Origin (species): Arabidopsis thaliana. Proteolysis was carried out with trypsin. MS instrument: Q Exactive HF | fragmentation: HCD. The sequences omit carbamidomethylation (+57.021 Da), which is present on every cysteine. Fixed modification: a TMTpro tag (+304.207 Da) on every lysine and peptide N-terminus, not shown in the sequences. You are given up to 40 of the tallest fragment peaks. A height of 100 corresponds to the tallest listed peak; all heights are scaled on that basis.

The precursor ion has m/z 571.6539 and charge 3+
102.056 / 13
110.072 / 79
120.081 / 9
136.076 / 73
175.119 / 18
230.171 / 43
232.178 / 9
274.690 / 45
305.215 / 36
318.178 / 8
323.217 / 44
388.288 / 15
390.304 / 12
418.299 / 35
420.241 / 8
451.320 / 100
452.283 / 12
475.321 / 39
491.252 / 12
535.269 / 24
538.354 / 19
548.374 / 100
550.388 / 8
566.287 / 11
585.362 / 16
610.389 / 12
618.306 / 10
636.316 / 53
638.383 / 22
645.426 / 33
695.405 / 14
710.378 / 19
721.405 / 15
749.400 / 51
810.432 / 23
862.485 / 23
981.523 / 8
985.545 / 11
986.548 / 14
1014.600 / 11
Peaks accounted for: 136.076 (immonium Y); 274.690 (y2^2+); 305.215 (whole tag); 323.217 (y3^2+); 390.304 (a1); 418.299 (b1); 451.320 (y1); 475.321 (b2); 548.374 (y2); 610.389 (a3); 638.383 (b3); 645.426 (y3); 695.405 (b4); 810.432 (b5)
Candidate: LGYGDNGSPPK
Estimated confidence: 99%
Modified residues: only the fixed ones
Chemical formula: C64[13C]14H123N15[15N]4O23
Error: +0.5 ppm
Intensity explained: 53%
Observed mass: 1711.940 Da
Stretches of unproven order: N6-S8